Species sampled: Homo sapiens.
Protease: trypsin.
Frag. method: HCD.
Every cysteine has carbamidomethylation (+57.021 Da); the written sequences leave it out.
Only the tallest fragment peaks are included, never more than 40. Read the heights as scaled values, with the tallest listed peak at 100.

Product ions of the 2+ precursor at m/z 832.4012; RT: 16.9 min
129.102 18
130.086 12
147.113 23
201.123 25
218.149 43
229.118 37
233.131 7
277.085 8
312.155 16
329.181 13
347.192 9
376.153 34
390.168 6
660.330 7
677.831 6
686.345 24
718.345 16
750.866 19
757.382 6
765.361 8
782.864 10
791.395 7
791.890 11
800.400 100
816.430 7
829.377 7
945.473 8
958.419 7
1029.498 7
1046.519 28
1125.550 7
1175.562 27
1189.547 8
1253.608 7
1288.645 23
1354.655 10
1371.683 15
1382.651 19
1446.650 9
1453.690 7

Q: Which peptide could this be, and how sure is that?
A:
- VEM[Oxidation]LETERGQQEAK (0.99)

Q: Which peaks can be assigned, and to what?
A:
y1-H2O+	129.102
y1-NH3+	130.086
y1+	147.113
a2+	201.123
y2+	218.149
b2+	229.118
internal EM[Oxidation]	277.085
b3-CH4SO+	312.155
y3-H2O+	329.181
y3+	347.192
b3+	376.153
internal EM[Oxidation]L	390.168
y6+	660.330
y12-CH4SO++	686.345
y12++	718.345
y13-CH4SO++	750.866
y13++	782.864
prec-CH4SO++	800.400
y7+	816.430
y8+	945.473
y9-NH3+	1029.498
y9+	1046.519
b10-CH4SO+	1125.550
y10+	1175.562
b10+	1189.547
b11-CH4SO+	1253.608
y11+	1288.645
y12-CH4SO+	1371.683
b12-CH4SO+	1382.651
b12+	1446.650
b13-CH4SO+	1453.690

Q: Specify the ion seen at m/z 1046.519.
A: m/z 1046.519 is y9+: the last 9 residues (TERGQQEAK), charge 1+.

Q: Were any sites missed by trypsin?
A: After R8; 1 in total.

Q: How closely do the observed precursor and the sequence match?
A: Compared with the calculated m/z (832.4014), the error amounts to -0.3 ppm.